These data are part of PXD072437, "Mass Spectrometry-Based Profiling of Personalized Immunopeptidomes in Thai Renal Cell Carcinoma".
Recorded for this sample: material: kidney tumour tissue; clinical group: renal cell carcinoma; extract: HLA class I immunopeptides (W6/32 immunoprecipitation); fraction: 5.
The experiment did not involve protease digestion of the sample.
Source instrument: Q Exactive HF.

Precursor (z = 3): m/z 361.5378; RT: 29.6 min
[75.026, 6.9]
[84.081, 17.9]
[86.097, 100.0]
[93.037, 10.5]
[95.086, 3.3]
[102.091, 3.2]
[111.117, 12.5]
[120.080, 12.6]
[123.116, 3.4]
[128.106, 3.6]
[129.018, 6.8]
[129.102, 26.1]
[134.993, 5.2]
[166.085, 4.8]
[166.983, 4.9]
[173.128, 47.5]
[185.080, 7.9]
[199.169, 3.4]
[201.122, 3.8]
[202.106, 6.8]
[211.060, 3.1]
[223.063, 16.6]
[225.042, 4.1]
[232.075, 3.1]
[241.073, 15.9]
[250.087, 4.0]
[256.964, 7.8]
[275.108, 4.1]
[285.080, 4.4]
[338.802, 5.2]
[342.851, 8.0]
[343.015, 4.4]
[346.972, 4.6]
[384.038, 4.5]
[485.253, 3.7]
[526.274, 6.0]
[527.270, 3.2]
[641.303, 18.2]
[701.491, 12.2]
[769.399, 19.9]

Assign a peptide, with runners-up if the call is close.
ISLKDRFGF
Est. probability: 99%

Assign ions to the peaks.
84.081 immonium K-NH3, 86.097 immonium L/I, 120.080 immonium F, 166.085 y_1, 173.128 a_2, 201.122 b_2, 485.253 y_8²⁺, 526.274 y_4, 641.303 y_5, 769.399 y_6

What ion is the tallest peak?
m/z 86.097 is assigned as immonium L/I, that is, the immonium ion of leucine or isoleucine.

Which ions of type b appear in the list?
b2.